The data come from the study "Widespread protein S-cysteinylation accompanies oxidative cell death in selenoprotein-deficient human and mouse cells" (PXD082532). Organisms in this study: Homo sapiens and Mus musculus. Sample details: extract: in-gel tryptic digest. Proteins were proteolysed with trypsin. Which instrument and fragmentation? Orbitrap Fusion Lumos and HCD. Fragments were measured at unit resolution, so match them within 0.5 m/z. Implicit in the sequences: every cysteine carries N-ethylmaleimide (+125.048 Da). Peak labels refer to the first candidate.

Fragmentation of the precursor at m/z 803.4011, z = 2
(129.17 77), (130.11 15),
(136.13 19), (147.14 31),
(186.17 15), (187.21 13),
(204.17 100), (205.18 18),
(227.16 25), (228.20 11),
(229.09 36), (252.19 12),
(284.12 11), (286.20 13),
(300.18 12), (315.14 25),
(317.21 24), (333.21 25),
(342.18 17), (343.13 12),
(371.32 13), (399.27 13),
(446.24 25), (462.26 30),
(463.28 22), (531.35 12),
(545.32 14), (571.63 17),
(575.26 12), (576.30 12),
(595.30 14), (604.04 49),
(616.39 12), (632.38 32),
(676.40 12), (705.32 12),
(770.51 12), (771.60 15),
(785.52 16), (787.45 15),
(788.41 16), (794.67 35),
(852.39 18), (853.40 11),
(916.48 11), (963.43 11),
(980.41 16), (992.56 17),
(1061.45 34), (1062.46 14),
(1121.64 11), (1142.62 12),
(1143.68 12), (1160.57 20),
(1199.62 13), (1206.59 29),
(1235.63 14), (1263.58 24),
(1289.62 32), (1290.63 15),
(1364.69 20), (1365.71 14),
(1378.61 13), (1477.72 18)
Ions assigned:
147.14,y1
204.17,y2
317.21,y3
446.24,y4
545.32,y5
616.39,y6
1121.64,y9
1235.63,y10
1364.69,y11
1477.72,y12
371.32,b3
1061.45,b8
531.35,b8²⁺
1160.57,b9
1289.62,b10
129.17,y1-H2O
186.17,y2-H2O
300.18,y3-NH3
1142.62,b9-H2O
794.67,prec-H2O²⁺
136.13,immonium Y
1062.46,b8 iso1
1290.63,b10 iso1
1365.71,y11 iso1
Putative peptide: KIENCNYAVELGK
How sure: 50%
Lower-ranked matches: KLENCNYAVELGK 50%
Mass alone cannot separate the I and L versions.
Observed mass: 1604.788 Da